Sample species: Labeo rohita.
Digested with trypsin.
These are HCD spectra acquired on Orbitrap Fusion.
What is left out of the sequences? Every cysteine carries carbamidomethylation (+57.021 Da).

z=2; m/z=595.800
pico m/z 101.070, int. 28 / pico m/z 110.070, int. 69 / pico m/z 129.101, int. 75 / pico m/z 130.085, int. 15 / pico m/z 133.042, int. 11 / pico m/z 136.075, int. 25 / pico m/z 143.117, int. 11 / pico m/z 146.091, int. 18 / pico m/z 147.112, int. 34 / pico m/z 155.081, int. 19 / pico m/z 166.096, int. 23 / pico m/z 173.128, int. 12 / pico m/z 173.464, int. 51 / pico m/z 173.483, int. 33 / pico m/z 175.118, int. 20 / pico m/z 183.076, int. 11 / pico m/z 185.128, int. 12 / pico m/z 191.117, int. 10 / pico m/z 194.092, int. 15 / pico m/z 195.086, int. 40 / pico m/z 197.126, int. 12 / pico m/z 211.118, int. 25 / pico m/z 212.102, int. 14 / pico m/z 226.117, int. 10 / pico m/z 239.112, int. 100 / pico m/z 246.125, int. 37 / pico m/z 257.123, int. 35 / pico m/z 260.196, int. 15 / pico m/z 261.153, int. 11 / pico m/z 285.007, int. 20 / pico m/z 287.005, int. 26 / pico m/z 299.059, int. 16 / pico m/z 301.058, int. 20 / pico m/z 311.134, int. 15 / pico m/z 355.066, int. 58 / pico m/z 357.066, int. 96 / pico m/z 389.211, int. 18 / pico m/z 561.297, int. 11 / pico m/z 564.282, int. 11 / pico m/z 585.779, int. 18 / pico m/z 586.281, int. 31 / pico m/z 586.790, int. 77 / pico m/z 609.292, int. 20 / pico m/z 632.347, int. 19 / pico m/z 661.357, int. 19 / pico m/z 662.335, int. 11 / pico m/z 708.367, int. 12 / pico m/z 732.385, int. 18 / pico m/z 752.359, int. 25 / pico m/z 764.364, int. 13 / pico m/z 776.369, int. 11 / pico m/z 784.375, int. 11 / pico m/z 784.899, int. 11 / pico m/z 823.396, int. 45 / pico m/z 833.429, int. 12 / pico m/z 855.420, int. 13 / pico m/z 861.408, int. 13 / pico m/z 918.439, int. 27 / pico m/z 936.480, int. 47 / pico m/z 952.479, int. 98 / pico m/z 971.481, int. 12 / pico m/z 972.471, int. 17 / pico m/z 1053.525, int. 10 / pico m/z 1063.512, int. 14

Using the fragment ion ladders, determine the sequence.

Precursor m/z = 595.800, charge = 2+, neutral mass = 1189.585 Da.

Series: y; read from: C-terminus; start: water plus a proton (19.018):
y1 147.112: +128.094 = K
y2 261.153: +114.041 = N
y 389.211: +128.058 = perhaps Q, or A + G (order unknown)
y 609.292: +220.081 = perhaps G + Y (order unknown)
y 708.367: +99.075 = V
y 855.420: +147.053 = F
y 952.479: +97.059 = P
y 1053.525: +101.046 = T
Delta (MH+ - last y): 137.07 = H

Partial sequence: HTPFV[gap 220.081][gap 128.058]NK.

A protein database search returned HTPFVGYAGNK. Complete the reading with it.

GY weighs 220.085, for the gap of 220.081.
AG weighs 128.059, for the gap of 128.058.
Its calculated mass is 1189.588 Da, and the precursor gives 1189.585.

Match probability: 99%
Peak annotations:
147.112,y1
261.153,y2
389.211,y4
609.292,y6
708.367,y7
855.420,y8
952.479,y9
1053.525,y10
239.112,b2
129.101,y1-H2O
130.085,y1-NH3
564.282,b5-H2O
784.375,b7-H2O
211.118,a2
586.790,precursor-H2O 2+
110.070,immonium H
136.075,immonium Y